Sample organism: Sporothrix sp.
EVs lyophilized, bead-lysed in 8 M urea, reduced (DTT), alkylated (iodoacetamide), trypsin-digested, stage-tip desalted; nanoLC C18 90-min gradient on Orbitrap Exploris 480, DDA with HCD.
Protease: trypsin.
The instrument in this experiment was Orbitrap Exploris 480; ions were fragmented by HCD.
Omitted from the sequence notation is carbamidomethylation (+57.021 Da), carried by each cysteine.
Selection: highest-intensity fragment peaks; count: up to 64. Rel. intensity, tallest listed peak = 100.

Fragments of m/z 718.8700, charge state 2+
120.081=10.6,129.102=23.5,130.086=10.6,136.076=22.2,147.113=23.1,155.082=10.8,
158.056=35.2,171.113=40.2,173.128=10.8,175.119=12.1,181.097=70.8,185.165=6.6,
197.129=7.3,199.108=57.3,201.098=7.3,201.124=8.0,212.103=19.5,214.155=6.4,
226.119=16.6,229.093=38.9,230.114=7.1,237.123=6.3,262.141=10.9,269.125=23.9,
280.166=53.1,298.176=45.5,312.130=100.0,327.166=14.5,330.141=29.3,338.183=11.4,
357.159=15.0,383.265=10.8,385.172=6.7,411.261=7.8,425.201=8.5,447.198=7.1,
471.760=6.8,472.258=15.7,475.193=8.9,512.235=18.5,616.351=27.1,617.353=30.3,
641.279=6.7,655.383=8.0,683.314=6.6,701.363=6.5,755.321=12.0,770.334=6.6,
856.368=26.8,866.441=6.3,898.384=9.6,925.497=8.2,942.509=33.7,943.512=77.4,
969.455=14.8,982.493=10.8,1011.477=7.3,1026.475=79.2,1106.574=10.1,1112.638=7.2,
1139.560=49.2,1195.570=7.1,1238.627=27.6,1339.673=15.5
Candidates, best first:
- PTVLGLTNESYDK	99%
PTMs: none
Precursor error: +4.2 ppm
Intensity explained: 49%
From protein: DUF4440 domain-containing protein (SEUCBS140593_006745, A0ABP0C8G9)
Protein positions: 2-14
Neutral mass: 1435.725 Da
Stretches of unproven order: none
Ion assignments:
129.10	y_1-18
130.09	y_1-17
136.08	imm. Y
147.11	y_1
171.11	a_2
173.13	int(TV-28)
181.10	b_2-18
199.11	b_2
201.12	int(TV)
262.14	y_2
280.17	b_3-18
298.18	b_3
383.27	a_4
411.26	b_4
425.20	y_3
512.24	y_4
641.28	y_5
755.32	y_6
856.37	y_7
925.50	b_9
969.46	y_8
1026.48	y_9
1139.56	y_10
1238.63	y_11
1339.67	y_12